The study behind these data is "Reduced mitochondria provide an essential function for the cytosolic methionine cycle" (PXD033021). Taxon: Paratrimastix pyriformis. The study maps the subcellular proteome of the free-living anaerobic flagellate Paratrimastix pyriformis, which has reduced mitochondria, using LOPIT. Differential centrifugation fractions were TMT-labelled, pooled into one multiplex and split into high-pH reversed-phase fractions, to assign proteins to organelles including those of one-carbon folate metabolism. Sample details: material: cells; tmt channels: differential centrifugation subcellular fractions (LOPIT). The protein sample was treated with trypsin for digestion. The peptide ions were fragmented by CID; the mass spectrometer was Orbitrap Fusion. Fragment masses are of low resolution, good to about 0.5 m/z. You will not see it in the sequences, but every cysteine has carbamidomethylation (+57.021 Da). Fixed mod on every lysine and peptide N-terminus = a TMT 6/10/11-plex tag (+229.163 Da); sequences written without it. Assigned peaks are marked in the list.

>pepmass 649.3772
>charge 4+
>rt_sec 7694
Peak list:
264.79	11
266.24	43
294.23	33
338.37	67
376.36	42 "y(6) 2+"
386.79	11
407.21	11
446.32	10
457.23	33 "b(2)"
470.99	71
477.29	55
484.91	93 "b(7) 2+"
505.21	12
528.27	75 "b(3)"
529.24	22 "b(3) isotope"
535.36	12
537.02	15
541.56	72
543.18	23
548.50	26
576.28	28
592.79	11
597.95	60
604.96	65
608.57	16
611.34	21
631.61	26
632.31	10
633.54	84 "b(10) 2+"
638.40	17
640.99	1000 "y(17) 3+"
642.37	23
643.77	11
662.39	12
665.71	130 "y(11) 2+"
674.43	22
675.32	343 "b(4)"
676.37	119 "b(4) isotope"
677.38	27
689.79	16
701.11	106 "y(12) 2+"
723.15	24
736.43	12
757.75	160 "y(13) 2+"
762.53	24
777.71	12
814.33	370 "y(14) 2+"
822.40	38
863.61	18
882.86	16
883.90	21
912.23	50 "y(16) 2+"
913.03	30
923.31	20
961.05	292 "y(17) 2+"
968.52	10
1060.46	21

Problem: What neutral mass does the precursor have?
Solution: (m/z − 1.00728) × 4 = 2593.480 Da.

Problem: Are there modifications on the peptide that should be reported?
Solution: Yes. To report: oxidation on M4.

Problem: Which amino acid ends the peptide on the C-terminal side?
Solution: Histidine (H).

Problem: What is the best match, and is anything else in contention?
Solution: QVAM[Oxidation]PPVLLAPIRPDIVHFVH, probability 0.99

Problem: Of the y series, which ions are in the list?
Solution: y6, y11, y12, y13, y14, y16 and y17.